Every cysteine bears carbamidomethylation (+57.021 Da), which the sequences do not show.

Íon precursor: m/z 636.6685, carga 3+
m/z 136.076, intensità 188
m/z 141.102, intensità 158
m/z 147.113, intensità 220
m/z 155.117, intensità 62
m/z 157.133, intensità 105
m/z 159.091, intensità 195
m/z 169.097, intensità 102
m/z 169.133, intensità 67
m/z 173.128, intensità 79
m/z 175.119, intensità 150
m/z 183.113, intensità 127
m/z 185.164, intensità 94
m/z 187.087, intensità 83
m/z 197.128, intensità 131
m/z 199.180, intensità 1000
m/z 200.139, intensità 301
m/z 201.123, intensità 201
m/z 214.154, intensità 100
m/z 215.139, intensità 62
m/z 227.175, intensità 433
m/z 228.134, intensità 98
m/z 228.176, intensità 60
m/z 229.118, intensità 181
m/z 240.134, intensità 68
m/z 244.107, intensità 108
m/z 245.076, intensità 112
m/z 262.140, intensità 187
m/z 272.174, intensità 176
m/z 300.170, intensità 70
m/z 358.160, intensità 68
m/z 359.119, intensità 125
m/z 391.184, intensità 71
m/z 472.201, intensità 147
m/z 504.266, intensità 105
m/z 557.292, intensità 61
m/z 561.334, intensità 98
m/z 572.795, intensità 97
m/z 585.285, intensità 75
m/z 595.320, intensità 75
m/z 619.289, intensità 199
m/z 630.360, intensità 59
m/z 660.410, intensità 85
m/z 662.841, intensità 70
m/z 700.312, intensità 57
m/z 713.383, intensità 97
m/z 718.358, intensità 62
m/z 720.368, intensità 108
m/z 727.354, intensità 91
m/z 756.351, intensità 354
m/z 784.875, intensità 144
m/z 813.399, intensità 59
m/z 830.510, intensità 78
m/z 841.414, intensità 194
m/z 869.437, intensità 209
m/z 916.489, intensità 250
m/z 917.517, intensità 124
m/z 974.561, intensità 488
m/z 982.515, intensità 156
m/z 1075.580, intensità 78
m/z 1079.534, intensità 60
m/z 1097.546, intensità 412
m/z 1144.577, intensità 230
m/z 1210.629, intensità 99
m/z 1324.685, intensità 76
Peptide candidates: {"ILLDENIDLIHDIEDK": "99%"}
Mods: none | Mass error: -2.7 ppm | Share of listed intensity explained: 55% | Cleavages seen: 13 of 15 | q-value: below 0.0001 | Source protein: Laminin subunit gamma-1 (A0A7M7G9M7) | Taxon: Nasonia vitripennis | Neutral mass: 1906.984 Da
Matched peaks: 147.113 y1, 262.140 y2, 391.184 y3, 504.266 y4, 619.289 y5, 756.351 y6, 869.437 y7, 982.515 y8, 1097.546 y9, 1210.629 y10, 662.841 y11++, 784.875 y13++, 841.414 y14++, 227.175 b2, 187.087 y3-H2O++, 1079.534 y9-H2O, 718.358 y12-H2O++, 199.180 a2, 200.139 internal NI-CO, 201.123 internal LD-CO, 228.134 internal NI, 229.118 internal LD, 245.076 internal DE, 358.160 internal LDE, 359.119 internal DEN, 472.201 internal LDEN

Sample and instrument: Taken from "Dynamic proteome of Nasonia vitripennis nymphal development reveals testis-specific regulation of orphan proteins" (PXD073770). The sample analysed here came from Nasonia vitripennis. Peptides were generated by digestion with trypsin. The experiment used Q Exactive HF as its mass spectrometer.